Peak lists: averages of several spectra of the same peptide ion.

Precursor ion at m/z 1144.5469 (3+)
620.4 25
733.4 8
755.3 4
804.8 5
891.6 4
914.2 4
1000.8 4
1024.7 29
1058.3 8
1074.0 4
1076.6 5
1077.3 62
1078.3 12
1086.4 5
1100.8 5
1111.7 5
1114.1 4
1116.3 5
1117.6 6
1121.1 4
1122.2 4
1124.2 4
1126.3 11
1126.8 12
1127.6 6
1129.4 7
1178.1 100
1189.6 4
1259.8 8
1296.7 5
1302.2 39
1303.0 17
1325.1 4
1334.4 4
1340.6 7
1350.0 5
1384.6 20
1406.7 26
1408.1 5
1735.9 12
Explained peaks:
y6	620.4
y7 +I	733.4
y9 +SA	891.6
y20++	1024.7
y23++ +PPL	1178.1
b7	914.2
b8 +Y	1077.3
b11 +PPL	1384.6
b25++	1406.7
y11-NH3	1076.6
y12-NH3	1189.6
Rank 1: YC[Carbamidomethyl]PMYQAYPPLPYVGEPQALAMSAIPGAGYR
Probability: 0.90
Theoretical neutral mass: 3430.6189 Da; Matched intensity: 57%; Cleavages seen: 6 of 30; From protein: Alpha-1-macroglobulin (A1m, Q63041); Residues: 688-718; Taxon: Rattus norvegicus; Residues the ladder does not order: Y1-A7, P9-L11, P12-M22, S23-A24, P26-R31

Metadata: Origin (species): Rattus norvegicus. These are CID spectra. MS2 resolution: low (0.5 m/z tolerance).